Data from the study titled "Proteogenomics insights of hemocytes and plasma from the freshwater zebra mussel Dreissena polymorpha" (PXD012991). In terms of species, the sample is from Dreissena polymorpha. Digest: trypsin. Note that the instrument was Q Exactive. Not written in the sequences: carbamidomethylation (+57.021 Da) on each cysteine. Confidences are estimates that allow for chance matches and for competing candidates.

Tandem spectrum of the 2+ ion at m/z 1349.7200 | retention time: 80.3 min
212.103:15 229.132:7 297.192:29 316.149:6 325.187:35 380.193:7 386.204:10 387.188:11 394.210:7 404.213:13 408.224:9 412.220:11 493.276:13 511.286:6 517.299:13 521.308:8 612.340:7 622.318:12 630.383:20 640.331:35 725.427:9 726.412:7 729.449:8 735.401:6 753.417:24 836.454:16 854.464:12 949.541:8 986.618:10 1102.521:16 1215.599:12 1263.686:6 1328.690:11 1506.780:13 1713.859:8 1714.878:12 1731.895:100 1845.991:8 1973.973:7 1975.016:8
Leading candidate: TLPGGISVEIPQGGENYGSLVLIQEK 90%
Molecular formula: C120H196N30O40
Monoisotopic mass: 2697.4225 Da
Bonds covered: 9 of 25
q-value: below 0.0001
Protein match: Uncharacterized protein (DPMN_109177, A0A9D4QLQ9)
Protein positions: 311-336
Species: Dreissena polymorpha
Observed mass: 2697.425 Da
Order not fixed by the main ion series: T1-V8, P11-Q12, G13-E15, N16-L20, Q24-K26
Fragment ions:
212.103 15 int. PGG
229.132 7 ?
297.192 29 ?
316.149 6 int. SVE
325.187 35 int. LPGG
380.193 7 ?
386.204 10 y3-H2O
387.188 11 y3-NH3
394.210 7 ?
404.213 13 y3
408.224 9 b5-H2O
412.220 11 int. PGGIS
493.276 13 ?
511.286 6 int. PGGISV
517.299 13 y4
521.308 8 b6-H2O
612.340 7 ?
622.318 12 ?
630.383 20 y5
640.331 35 ?
725.427 9 b8
726.412 7 ?
729.449 8 y6
735.401 6 ?
753.417 24 ?
836.454 16 b9-H2O
854.464 12 b9
949.541 8 b10-H2O
986.618 10 ?
1102.521 16 ?
1215.599 12 ?
1263.686 6 y11
1328.690 11 ?
1506.780 13 y14
1713.859 8 ?
1714.878 12 y16-NH3
1731.895 100 y16
1845.991 8 ?
1973.973 7 ?
1975.016 8 ?